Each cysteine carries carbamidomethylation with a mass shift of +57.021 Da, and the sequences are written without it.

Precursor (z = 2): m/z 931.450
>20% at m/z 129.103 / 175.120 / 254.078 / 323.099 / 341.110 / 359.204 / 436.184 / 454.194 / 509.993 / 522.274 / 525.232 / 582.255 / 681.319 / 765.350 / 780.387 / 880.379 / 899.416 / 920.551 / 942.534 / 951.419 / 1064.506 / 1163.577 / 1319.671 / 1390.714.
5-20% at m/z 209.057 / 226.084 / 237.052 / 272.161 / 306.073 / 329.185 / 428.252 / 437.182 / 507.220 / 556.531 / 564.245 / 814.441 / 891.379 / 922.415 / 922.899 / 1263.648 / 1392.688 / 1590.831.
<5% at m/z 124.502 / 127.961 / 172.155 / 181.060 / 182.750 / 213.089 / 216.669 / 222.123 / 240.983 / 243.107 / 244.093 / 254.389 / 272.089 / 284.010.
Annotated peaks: 175.120 [y1 +R], 359.204 [y3 +PS], 522.274 [y4 +Y], 765.350 [y6 +NE], 880.379 [y7 +D], 951.419 [y8 +A], 1064.506 [y9 +I], 1163.577 [y10 +V], 1319.671 [y12 +GV], 1390.714 [y13 +A], 1590.831 [y15 +SL], 272.089 [b2 +(ac)-ND], 254.078 [b2-H2O], 341.110 [b3-H2O], 454.194 [b4-H2O], 525.232 [b5-H2O], 582.255 [b6-H2O], 681.319 [b7-H2O], 780.387 [b8-H2O], 244.093 [a2], 272.161 [SLA internal], 329.185 [SLAG internal]
Proposed peptides:
1) (ac)-NDSLAGVVIADNEYPSR (99%)
PTMs: acetylation on the N-terminus
Formula: C79H124N22O30
Theoretical neutral mass: 1860.8854 Da
Bonds covered: 11 of 16
Protein: Synaptobrevin homolog YKT6 (YKT6, O15498)
Position in protein: 72-88
Taxon: Homo sapiens
Precursor neutral mass: 1860.885 Da
Residues the ladder does not order: N1-D2, S3-L4, G6-V7, N12-E13, P15-S16

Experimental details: Material from Homo sapiens was analysed. The digest was prepared with trypsin. Fragmentation was carried out by HCD.